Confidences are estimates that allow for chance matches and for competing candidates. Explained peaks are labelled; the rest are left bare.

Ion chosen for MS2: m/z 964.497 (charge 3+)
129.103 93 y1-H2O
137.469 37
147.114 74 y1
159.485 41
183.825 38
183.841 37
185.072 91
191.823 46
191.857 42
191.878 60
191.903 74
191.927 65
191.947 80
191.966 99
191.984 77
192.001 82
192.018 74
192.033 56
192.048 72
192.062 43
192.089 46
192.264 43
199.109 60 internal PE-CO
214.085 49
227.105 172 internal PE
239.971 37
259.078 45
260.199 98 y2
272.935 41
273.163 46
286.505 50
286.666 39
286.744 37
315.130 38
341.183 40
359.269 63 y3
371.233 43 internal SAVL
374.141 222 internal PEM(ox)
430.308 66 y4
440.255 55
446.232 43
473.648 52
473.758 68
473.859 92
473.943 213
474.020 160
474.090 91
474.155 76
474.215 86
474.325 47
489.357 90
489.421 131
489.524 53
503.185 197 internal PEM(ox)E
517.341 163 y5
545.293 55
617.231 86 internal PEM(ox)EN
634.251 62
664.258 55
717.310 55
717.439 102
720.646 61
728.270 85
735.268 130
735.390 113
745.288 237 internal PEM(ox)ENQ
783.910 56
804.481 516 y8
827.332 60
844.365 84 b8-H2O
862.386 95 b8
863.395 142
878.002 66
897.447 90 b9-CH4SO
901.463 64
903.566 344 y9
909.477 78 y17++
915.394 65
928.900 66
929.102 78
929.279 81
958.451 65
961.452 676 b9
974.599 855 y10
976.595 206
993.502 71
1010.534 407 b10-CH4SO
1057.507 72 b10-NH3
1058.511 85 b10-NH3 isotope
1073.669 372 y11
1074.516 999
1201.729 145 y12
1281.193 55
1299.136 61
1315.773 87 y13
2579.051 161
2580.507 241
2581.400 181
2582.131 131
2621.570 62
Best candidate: KGEQM(ox)NSAVLPEM(ox)ENQVAVSSLSAVIK
P(correct): 99%
Formula: C121H207N33O44S2; Calculated mass: 2890.4416 Da; Share of listed intensity explained: 46%; Cleavages seen: 14 of 26; Stretches of unproven order: K1-A8, P11-E14, S20-L22

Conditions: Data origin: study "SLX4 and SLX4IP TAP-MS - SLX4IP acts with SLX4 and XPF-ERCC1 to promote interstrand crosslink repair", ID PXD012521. The sample comes from Homo sapiens. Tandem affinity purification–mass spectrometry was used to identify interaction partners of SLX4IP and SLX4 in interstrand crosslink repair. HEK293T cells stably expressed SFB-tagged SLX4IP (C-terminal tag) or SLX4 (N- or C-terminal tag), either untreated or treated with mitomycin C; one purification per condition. Streptavidin then S-protein bead tandem affinity purification from HEK293T lysates; SDS-PAGE, in-gel trypsin digestion; nanoLC (Reprosil C18, 75-min gradient) on Q Exactive Plus, data-dependent MS/MS. Experimental condition: strain: HEK293T; material: cells; treatment: untreated; extract: tandem affinity purification (streptavidin and S-protein beads). Enzymatic digestion was performed using trypsin. The experiment used HCD for fragmentation.